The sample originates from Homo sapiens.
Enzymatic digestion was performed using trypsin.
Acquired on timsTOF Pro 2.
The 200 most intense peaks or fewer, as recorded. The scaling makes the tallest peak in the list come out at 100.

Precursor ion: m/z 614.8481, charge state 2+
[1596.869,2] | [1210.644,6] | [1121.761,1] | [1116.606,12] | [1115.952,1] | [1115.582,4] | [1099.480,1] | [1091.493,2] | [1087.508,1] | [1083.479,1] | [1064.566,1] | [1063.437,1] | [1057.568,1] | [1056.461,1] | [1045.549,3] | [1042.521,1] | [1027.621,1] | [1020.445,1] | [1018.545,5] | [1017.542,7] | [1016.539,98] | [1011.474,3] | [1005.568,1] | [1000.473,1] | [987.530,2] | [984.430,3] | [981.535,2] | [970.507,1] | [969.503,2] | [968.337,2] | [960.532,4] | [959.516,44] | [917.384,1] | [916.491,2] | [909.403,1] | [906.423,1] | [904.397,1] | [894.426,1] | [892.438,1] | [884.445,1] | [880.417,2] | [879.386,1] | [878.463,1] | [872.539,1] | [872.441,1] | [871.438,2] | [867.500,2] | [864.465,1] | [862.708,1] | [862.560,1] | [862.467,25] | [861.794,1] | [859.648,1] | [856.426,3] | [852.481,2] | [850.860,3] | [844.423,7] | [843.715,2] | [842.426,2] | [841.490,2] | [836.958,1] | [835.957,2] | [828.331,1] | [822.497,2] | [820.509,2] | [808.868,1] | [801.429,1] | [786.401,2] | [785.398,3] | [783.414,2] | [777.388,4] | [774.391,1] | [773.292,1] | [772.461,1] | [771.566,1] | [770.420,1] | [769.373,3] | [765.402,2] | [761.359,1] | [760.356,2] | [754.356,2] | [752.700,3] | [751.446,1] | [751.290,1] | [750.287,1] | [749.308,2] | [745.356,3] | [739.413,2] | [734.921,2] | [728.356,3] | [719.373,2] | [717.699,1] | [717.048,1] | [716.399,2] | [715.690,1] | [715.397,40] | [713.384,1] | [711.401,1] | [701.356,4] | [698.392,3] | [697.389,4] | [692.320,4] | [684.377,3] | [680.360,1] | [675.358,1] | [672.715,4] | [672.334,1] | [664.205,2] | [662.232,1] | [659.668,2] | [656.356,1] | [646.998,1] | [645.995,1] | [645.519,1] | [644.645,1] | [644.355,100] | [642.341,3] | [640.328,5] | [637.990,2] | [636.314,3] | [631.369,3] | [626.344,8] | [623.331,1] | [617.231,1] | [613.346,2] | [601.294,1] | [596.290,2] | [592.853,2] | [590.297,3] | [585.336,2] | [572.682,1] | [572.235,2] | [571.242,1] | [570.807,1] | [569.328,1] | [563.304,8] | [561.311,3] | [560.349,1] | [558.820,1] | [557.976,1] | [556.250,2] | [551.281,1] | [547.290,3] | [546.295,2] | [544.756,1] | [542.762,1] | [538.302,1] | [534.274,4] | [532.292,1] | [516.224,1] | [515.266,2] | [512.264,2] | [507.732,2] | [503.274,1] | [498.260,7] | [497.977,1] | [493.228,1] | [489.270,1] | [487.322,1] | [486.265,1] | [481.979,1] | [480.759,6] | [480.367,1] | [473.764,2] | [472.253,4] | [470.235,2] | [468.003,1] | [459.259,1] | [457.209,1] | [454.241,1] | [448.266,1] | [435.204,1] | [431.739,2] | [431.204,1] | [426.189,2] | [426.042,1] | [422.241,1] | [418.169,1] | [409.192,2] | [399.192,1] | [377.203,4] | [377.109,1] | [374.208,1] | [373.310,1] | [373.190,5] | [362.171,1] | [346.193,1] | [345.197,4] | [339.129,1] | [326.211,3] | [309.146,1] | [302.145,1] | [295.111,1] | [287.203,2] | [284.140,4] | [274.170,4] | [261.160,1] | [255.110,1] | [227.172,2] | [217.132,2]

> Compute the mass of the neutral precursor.
Applying (m/z − 1.00728) × 2 yields 1227.682 Da.

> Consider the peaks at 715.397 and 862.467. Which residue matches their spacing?
For a gap of 147.070, the match is phenylalanine (F), with residue mass 147.068.

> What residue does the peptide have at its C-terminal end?
K (lysine).

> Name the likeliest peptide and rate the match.
LVGPFAPGITEK (prob. 0.99)

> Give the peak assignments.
{"377.20": "y3", "431.74": "y8^2+", "585.34": "b6", "626.34": "y6-H2O", "644.36": "y6", "697.39": "y7-H2O", "698.39": "y7-H2O M+1", "715.40": "y7", "716.40": "y7 M+1", "739.41": "b8", "862.47": "y8", "959.52": "y9", "1016.54": "y10", "1017.54": "y10 M+1", "1018.55": "y10 M+2", "1064.57": "b11-H2O"}

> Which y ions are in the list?
y3, y6, y7, y8, y9 and y10.